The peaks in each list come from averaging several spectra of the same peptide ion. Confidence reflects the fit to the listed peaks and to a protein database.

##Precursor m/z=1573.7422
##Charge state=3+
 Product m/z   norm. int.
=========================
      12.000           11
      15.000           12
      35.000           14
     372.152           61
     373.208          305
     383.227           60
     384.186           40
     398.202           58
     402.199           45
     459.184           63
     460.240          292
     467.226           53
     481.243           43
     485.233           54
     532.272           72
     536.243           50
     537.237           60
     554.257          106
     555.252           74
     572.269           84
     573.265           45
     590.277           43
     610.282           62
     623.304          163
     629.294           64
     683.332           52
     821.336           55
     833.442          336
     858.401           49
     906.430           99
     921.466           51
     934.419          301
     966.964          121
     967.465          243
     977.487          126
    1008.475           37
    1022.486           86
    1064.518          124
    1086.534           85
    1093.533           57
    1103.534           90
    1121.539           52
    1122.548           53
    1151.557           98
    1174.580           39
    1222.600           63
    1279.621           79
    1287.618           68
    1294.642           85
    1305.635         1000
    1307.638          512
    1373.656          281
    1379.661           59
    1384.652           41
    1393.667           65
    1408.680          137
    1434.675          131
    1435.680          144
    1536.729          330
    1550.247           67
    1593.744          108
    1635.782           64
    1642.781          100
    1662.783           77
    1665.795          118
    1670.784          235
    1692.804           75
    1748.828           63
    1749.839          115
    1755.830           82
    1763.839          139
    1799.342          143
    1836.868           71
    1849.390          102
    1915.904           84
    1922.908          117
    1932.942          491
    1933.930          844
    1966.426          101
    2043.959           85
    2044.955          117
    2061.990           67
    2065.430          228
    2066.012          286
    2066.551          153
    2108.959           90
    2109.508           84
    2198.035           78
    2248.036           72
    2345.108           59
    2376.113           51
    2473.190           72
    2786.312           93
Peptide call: ISNSTSPTSFVAWGGGAGTTHLN[Deamidated]VQWQ[Deamidated]PSGGVTEPGSSGSPIYSPEK, 0.90; else ISNSTSPTSFVAWGGGAGTTHLN[Deamidated]VQ[Deamidated]WQPSGGVTEPGSSGSPIYSPEK, 0.10
Modifications: deamidation on N23 and deamidation on Q27 | Calculated monoisotopic mass: 4718.2049 Da | Backbone bonds with an ion: 23 of 46 | Residues the ladder does not order: I1-S4, P7-T8, A12-G14, G15-A17, G18-V24, P28-S29, G30-T33, P35-G36, G39-S40, P41-I42, P45-K47
Interpreted peaks under the best match: 373.208 is y3, 384.186 is b4-H2O, 398.202 is internal-PSGGV, 402.199 is b4, 460.240 is y4, 467.226 is internal-THLN[Deamidated], 485.233 is b5-H2O, 532.272 is internal-PTSFV, 572.269 is b6-H2O, 573.265 is b6-H2O M+1, 590.277 is b6, 623.304 is y5, 833.442 is y7, 858.401 is b9-NH3, 966.964 is y20++, 967.465 is y20++ M+1, 977.487 is y9, 1022.486 is b10, 1064.518 is y10, 1103.534 is b11-H2O, 1121.539 is b11, 1122.548 is b11 M+1, 1151.557 is y11, 1174.580 is b12-H2O, 1287.618 is y13-H2O, 1305.635 is y13, 1434.675 is y14, 1435.680 is b14, 1550.247 is y30++, 1642.781 is y33++, 1662.783 is y34-NH3++, 1748.828 is y18, 1749.839 is y18 M+1, 1755.830 is y35-NH3++, 1849.390 is y37++, 1915.904 is y20-NH3, 1922.908 is y38++, 1932.942 is y20, 1933.930 is y20 M+1, 1966.426 is y39++, 2043.959 is y21-H2O, 2044.955 is y21-NH3, 2061.990 is y21, 2108.959 is y42++, 2248.036 is y22, 2376.113 is y23

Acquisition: The biological source of the sample is Escherichia coli. The technique used to fragment the peptides was HCD.